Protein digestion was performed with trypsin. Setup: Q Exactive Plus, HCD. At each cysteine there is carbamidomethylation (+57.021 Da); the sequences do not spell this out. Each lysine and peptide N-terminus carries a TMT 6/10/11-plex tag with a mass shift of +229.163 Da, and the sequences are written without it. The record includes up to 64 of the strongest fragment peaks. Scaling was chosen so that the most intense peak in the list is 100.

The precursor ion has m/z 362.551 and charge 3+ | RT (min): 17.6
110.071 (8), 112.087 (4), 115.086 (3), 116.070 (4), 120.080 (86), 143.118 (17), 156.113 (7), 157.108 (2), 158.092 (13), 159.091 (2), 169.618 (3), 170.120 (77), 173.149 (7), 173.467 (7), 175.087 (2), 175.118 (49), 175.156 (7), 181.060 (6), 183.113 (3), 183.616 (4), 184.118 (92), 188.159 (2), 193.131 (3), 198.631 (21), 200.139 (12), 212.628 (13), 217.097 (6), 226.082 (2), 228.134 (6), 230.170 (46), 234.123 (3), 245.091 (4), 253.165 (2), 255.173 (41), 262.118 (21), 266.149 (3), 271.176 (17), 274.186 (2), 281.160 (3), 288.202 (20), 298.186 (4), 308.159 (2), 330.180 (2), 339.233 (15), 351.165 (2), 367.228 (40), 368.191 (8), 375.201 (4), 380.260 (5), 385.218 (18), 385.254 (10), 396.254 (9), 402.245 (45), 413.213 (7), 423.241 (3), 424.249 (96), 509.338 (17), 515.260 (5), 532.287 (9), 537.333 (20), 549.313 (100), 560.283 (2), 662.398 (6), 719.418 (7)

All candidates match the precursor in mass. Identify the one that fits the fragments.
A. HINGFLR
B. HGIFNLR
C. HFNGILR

Result: B, HGIFNLR.

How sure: 99%
Identified fragments: y1 (175.118); y2 (288.202); y3 (402.245); y4 (549.313); y5 (662.398); y6 (719.418); b1 (367.228); b1(2+) (184.118); b2 (424.249); b2(2+) (212.628); b3 (537.333); y1-H2O (157.108); y1-NH3 (158.092); y2-NH3 (271.176); y3-NH3 (385.218); y4-NH3 (532.287); a1 (339.233); a2 (396.254); a3 (509.338); int(NL-CO) (200.139); int(NL) (228.134); int(FN-CO) (234.123); int(FN) (262.118); int(IFN) (375.201); imm. H (110.071); imm. R-NH3 (112.087); imm. F (120.080); cleaved tag (230.170)